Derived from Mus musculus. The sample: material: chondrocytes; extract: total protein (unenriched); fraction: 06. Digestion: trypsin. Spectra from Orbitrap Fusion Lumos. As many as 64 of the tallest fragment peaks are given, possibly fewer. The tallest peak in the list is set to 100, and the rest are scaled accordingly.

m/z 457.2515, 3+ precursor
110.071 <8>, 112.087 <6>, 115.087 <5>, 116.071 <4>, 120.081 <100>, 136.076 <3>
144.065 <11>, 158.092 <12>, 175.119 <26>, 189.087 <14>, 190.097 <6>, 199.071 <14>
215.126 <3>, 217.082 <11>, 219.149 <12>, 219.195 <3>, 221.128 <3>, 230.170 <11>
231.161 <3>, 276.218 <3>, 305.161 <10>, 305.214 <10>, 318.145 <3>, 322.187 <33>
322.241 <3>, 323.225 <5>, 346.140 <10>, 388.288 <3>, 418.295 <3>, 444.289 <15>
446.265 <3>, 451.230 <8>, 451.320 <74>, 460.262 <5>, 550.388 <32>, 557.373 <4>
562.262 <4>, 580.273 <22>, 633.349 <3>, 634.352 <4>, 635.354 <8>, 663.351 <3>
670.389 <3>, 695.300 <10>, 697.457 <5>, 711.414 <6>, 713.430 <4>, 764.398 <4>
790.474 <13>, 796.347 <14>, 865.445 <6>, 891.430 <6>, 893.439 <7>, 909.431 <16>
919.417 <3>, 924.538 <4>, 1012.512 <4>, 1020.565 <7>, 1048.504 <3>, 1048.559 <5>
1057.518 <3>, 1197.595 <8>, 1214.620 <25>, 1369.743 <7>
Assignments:
ion	m/z
y1 +R	175.119
y2 +F	322.187
y3 +E	451.230
y4 +E	580.273
y5 +D	695.300
y6 +T	796.347
y7 +L	909.431
b1^2 +(tmtpro)-R	231.161
b4 +LTD	790.474
b5^2 +E	460.262
b6 +E	1048.559
y1-NH3	158.092
y2-NH3	305.161
y4-H2O	562.262
b2-NH3	557.373
a6	1020.565
precursor	1369.743
TD-CO internal	189.087
TD-H2O internal	199.071
TD internal	217.082
imm(R-NH3)	112.087
imm(F)	120.081
cleaved tag	305.214
Peptide candidates:
1) (tmtpro)-RLTDEEFR (99%)
Modified residues: a TMTpro tag on the N-terminus; Monoisotopic mass: 1368.7322 Da; Matched intensity: 51%; Bonds covered: 7 of 7; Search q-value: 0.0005; Species: Mus musculus; Residues the ladder does not order: none